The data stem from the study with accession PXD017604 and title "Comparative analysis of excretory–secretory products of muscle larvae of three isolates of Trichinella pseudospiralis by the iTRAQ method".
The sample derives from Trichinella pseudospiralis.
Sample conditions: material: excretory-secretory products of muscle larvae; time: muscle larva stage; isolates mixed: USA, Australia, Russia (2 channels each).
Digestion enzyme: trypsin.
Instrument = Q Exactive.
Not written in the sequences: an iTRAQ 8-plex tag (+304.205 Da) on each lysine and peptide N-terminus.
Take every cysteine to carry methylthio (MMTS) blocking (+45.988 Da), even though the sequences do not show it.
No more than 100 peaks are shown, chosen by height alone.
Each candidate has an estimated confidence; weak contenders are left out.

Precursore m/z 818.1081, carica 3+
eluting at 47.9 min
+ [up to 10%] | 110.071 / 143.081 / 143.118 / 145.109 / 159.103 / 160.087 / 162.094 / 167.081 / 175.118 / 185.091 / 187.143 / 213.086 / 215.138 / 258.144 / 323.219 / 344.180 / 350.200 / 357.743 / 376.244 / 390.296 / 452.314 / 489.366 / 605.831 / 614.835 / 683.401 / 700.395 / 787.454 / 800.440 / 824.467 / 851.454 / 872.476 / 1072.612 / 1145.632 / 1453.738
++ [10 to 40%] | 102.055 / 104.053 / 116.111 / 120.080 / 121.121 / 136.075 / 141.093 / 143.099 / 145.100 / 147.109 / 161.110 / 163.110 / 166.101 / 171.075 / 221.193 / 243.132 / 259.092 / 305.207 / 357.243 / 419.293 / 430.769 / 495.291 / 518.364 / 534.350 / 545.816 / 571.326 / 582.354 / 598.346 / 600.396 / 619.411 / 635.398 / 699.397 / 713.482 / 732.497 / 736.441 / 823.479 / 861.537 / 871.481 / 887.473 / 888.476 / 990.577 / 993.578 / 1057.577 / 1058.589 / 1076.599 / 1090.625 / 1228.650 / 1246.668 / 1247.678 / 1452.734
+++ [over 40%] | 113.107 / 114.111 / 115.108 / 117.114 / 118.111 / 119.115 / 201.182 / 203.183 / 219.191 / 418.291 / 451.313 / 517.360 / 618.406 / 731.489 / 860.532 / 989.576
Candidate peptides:
  LVTLEETSSMGISTTM[Oxidation]K | 0.80
  LVTLEESSTMGISTTM[Oxidation]K | 0.20
Observed mass: 2451.302 Da
Fragment ions under the best match: 451.313 [y1 +K], 598.346 [y2 +M[Oxidation]], 699.397 [y3 +T], 350.200 [y3^2+], 800.440 [y4 +T], 887.473 [y5 +S], 1057.577 [y7 +GI], 418.291 [b1 +L], 517.360 [b2 +V], 618.406 [b3 +T], 731.489 [b4 +L], 860.532 [b5 +E], 989.576 [b6 +E], 1090.625 [b7 +T], 1452.734 [b11], 534.350 [y2-CH4SO], 635.398 [y3-CH4SO], 736.441 [y4-CH4SO], 823.479 [y5-CH4SO], 993.578 [y7-CH4SO], 600.396 [b3-H2O], 713.482 [b4-H2O], 1072.612 [b7-H2O], 1246.668 [b9-H2O], 390.296 [a1], 489.366 [a2], 187.143 [TL-CO internal], 215.138 [TL internal], 243.132 [LE internal], 258.144 [GIS internal], 259.092 [EE internal], 344.180 [TLE internal], 102.055 [imm E], 104.053 [imm M], 305.207 [tag ion], 113.107 [reporter ion], 114.111 [reporter ion], 115.108 [reporter ion], 116.111 [reporter ion], 117.114 [reporter ion], 118.111 [reporter ion], 119.115 [reporter ion], 121.121 [reporter ion], 419.293 [b1 13C], 452.314 [y1 13C], 518.364 [b2 13C], 619.411 [b3 13C], 700.395 [y3 13C], 732.497 [b4 13C], 861.537 [b5 13C], 888.476 [y5 13C], 990.577 [b6 13C], 1058.589 [y7 13C], 1247.678 [b9-H2O 13C], 1453.738 [b11 13C]